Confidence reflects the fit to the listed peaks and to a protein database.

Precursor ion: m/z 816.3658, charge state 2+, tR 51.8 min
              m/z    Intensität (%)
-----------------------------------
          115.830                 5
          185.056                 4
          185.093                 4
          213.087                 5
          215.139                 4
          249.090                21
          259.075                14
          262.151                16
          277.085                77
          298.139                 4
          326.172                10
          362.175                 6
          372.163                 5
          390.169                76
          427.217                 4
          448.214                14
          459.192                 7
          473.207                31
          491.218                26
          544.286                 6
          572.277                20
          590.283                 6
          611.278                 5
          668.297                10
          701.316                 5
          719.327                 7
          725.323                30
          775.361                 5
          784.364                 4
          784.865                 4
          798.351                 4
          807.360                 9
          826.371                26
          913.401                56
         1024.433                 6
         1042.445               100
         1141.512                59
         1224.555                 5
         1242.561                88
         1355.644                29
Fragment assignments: 262.151 is y2, 448.214 is y4, 611.278 is y5, 668.297 is y6, 725.323 is y7, 826.371 is y8, 913.401 is y9, 1042.445 is y10, 1141.512 is y11, 1242.561 is y12, 1355.644 is y13, 277.085 is b2, 390.169 is b3, 491.218 is b4, 590.283 is b5, 719.327 is b6, 1024.433 is y10-H2O, 1224.555 is y12-H2O, 213.087 is b2-CH4SO, 259.075 is b2-H2O, 326.172 is b3-CH4SO, 372.163 is b3-H2O, 427.217 is b4-CH4SO, 473.207 is b4-H2O, 572.277 is b5-H2O, 701.316 is b6-H2O, 249.090 is a2, 362.175 is a3, 784.364 is precursor-CH4SO++, 807.360 is precursor-H2O++, 215.139 is int. LT, 784.865 is precursor-CH4SO++ isotope
Proposed sequence: M(ox)ELTVESTGGYGESR
Posterior probability: 99%
Modified residues: oxidation on M1 | Elemental formula: C66H106N18O28S | Precursor mass error: +1.6 ppm | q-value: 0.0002 | Taxon: Pristionchus pacificus | Neutral mass: 1630.717 Da

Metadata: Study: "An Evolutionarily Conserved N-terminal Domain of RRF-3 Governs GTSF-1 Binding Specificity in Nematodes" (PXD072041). The study covers Caenorhabditis briggsae and Pristionchus pacificus. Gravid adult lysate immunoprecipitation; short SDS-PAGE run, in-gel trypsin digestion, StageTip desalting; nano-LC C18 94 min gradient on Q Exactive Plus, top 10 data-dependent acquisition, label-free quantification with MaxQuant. Recorded for this sample: material: whole animals (gravid adults); genotype: wild type; treatment: IgG control (rabbit IgG); time: adult; extract: immunoprecipitation. The digest was prepared with trypsin. Spectra were recorded on Q Exactive Plus using HCD fragmentation.